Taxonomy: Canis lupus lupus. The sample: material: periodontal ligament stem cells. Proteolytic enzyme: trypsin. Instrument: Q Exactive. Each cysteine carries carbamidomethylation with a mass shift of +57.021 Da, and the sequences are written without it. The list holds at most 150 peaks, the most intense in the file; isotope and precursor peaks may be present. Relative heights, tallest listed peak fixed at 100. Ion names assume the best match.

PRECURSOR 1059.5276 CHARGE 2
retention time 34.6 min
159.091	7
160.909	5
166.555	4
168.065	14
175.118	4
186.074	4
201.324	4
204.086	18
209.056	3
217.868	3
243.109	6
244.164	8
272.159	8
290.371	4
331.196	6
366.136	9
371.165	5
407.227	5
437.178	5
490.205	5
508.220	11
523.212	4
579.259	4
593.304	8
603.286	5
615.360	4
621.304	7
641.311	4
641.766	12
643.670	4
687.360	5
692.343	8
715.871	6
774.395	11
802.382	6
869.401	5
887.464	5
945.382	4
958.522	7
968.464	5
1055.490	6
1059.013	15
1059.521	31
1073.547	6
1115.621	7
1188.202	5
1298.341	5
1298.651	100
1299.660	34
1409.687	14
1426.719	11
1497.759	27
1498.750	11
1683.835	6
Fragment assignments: y12+ 1298.651, y12+ 13C 1299.660, y14+ 1497.759, y13-NH3+ 1409.687, y7+ 774.395, y13+ 1426.719, internal ASYW 508.220, y14+ 13C 1498.750, a5+ 593.304, b3+ 272.159, y2+ 244.164, b6+ 692.343, b5+ 621.304, immonium W 159.091, y9+ 958.522, y15+ 1683.835, b7-H2O+ 802.382, y10+ 1073.547, y3+ 331.196, b5-H2O+ 603.286, y6+ 687.360, y12-NH3++ 641.311
Putative peptide: LASYWAQPQDALSQEVSPK 99%
Mass error: -1.1 ppm | Intensity explained: 59% | Backbone bonds with an ion: 11 of 18 | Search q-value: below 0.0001 | Protein's organism: Canis lupus